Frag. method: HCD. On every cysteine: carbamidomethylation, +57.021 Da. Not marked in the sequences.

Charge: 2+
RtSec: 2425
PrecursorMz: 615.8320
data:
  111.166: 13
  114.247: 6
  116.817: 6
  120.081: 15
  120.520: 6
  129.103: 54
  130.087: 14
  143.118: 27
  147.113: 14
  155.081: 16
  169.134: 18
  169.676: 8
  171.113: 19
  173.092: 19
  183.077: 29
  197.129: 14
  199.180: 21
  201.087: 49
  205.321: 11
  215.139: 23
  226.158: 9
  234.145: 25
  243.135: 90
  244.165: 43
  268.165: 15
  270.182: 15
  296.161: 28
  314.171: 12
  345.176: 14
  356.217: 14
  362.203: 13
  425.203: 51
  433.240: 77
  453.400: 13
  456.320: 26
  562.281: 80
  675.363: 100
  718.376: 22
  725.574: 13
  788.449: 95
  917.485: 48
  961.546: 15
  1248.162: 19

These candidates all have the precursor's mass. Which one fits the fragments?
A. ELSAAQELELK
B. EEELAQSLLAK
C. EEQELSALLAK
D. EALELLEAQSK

D fits best. The matched b and y ions number 2 for A, 1 for B, 1 for C and 10 for D.

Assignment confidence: very high
Matched peaks: y1-H2O (129.103) | y1-NH3 (130.087) | y1 (147.113) | a2 (173.092) | b2-H2O (183.077) | b2 (201.087) | internal LE-CO (215.139) | y2 (234.145) | internal LE (243.135) | b3-H2O (296.161) | b3 (314.171) | y3-NH3 (345.176) | internal LEL (356.217) | y3 (362.203) | b4-H2O (425.203) | y4 (433.240) | y5 (562.281) | y6 (675.363) | y7 (788.449) | y8 (917.485)